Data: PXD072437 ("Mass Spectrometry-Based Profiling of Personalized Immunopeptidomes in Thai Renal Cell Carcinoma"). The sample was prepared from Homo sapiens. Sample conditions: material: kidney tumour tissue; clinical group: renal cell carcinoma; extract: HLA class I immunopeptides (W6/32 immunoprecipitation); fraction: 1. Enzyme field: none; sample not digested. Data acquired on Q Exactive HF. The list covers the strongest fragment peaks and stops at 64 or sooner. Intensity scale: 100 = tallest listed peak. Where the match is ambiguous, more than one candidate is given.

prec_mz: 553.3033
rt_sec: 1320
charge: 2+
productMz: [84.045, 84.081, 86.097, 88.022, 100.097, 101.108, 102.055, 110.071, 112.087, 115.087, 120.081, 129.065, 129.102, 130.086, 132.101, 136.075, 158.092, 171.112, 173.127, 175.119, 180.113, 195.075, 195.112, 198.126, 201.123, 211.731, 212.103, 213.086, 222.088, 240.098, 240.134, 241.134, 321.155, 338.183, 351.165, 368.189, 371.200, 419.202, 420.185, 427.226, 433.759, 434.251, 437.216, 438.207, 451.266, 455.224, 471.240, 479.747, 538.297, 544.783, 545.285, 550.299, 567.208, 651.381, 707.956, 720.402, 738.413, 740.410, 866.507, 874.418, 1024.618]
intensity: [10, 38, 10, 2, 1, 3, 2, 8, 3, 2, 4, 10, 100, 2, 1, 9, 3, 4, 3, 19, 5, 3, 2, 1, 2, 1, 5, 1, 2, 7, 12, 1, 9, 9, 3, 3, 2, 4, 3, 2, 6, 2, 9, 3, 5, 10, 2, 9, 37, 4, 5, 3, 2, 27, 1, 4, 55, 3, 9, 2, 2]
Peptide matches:
#1 [-17.0265]-QQKSISLYR: high, 99%
Bond coverage: 7 of 8 | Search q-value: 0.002 | Source protein: Transmembrane protein 131 (TMEM131, Q92545) | Position in protein: 94-102 | Measured neutral mass: 1104.592 Da
Peak annotations:
  84.045 a1
  84.081 imm(K-NH3)
  86.097 imm(L/I)
  101.108 imm(K)
  112.087 imm(R-NH3)
  136.075 imm(Y)
  158.092 y1-NH3
  173.127 int(SI-CO)
  175.119 y1
  201.123 int(SI)
  212.103 a2
  222.088 b2-H2O
  240.098 b2
  321.155 y2-NH3
  338.183 y2
  351.165 b3-NH3
  368.189 b3
  427.226 a4
  433.759 y7++
  437.216 b4-H2O
  451.266 y3
  455.224 b4
  538.297 y4
  550.299 b5-H2O
  651.381 y5
  720.402 y6-H2O
  738.413 y6
  866.507 y7